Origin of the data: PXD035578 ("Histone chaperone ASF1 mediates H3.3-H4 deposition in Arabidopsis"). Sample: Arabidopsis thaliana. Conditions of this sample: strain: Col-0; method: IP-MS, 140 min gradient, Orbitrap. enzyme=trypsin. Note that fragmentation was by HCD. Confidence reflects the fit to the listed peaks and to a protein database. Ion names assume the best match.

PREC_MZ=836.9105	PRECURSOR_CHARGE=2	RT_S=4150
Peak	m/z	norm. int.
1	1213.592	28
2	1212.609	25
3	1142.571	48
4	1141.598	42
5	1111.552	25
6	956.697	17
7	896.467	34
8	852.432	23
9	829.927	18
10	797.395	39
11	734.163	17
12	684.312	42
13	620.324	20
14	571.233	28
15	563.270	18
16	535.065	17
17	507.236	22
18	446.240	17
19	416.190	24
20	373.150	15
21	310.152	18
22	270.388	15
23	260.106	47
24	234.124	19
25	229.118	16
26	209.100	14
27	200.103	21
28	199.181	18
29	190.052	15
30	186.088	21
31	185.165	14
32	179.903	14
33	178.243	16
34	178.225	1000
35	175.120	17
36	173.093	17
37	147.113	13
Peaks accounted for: y2 173.093 | b3 200.103 | y3 310.152 | y5 571.233 | y6 684.312 | y7 797.395 | y8 896.467 | y10 1111.552 | y11 1212.609
Potential peptides:
1. GAANFTSQVIIM(+15.99)NHPG - probable, 90%
Elemental formula: C72H113N21O23S; Theoretical neutral mass: 1671.8039 Da; Mass error: +1.5 ppm; Matched intensity: 14%; Bond coverage: 9 of 15; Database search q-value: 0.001; Cleavage: one end was not made by the enzyme